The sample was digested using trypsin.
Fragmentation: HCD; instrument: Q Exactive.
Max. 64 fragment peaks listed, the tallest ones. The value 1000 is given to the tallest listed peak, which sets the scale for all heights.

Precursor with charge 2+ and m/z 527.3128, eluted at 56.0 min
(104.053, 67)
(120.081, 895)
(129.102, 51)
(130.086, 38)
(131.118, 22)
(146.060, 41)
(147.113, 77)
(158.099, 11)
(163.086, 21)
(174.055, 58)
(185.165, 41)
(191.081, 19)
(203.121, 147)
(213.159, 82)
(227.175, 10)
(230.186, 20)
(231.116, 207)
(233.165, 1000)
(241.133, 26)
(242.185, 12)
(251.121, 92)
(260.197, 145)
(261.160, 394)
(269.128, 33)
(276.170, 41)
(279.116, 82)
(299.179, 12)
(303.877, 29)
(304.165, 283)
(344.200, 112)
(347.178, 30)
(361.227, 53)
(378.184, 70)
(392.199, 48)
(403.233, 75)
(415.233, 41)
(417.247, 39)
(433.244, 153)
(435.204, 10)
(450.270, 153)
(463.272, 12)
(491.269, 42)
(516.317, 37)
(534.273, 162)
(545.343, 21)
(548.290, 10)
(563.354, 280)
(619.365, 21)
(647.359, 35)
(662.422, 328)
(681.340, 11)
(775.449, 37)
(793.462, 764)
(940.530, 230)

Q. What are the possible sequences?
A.
1. LFMVLW[Trp->Kynurenin]LK, 90%

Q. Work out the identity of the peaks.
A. 104.053: imm(M), 120.081: imm(F), 129.102: y1-H2O, 130.086: y1-NH3, 147.113: y1, 185.165: int. VL-CO, 203.121: int. MV-CO, 213.159: int. VL, 231.116: int. MV, 233.165: a2, 242.185: y2-H2O, 251.121: int. FM-CO, 260.197: y2, 261.160: b2, 276.170: int. LW[Trp->Kynurenin]-CO, 279.116: int. FM, 304.165: int. LW[Trp->Kynurenin], 344.200: int. MVL, 378.184: int. FMV, 392.199: b3, 403.233: int. VLW[Trp->Kynurenin], 417.247: int. LW[Trp->Kynurenin]L, 433.244: y3-NH3, 450.270: y3, 463.272: a4, 491.269: b4, 516.317: int. VLW[Trp->Kynurenin]L, 534.273: int. MVLW[Trp->Kynurenin], 545.343: y4-H2O, 563.354: y4, 662.422: y5, 793.462: y6, 940.530: y7

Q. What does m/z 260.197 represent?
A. m/z 260.197 is assigned as y2, that is, the last 2 residues (LK), charge 1+.

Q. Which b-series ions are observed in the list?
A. b2, b3 and b4.

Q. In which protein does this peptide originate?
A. Chloride intracellular channel protein 1 (CLIC1, O00299), residues 30 to 37.